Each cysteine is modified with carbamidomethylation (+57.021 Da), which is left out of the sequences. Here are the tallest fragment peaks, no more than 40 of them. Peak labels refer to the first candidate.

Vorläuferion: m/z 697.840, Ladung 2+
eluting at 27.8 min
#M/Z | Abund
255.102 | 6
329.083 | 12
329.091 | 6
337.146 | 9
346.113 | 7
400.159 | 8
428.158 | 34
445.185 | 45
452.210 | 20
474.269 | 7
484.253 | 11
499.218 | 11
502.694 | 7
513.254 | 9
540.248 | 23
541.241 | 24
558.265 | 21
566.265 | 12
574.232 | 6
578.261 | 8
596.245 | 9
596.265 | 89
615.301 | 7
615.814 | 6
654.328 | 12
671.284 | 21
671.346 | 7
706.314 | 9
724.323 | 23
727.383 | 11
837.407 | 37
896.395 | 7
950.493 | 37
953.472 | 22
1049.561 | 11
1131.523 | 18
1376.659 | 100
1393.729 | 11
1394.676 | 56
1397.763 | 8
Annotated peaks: {"y4": 499.22, "y5 +P": 596.27, "y6 +Q": 724.32, "y7 +L": 837.41, "y8 +I": 950.49, "y9 +V": 1049.56, "b3 +QGC": 346.11, "b4 +V": 445.19, "b5 +I": 558.27, "b6 +L": 671.35, "y5-H2O": 578.26, "y6-H2O": 706.31, "b3-NH3": 329.09, "b4-NH3": 428.16, "b5-NH3": 541.24, "b6-NH3": 654.33, "b10-NH3": 1131.52, "b10-NH3(2+)": 566.27, "b11-H2O(2+)": 615.30, "precursor": 1394.68}
Suggested sequence: QGCVILQPHDVE [99%]
Formula: C59H95N17O20S; Monoisotopic mass: 1393.6660 Da; Matched intensity: 60%; Bonds covered: 6 of 11; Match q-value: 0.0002; Source protein: Glycine--tRNA ligase alpha subunit (glyQ, B8H516); Location: 23-34; Peptide ends: one end was not made by the enzyme; Order not shown by the fragments: Q1-C3, H9-E12

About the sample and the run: The sample was taken from Caulobacter vibrioides NA1000. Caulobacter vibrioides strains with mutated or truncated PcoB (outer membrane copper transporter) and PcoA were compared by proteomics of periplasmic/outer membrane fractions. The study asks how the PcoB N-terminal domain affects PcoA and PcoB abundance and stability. The sample: strain: NA1000; medium: PYE. Protease used: trypsin. Instrument of acquisition: timsTOF Pro.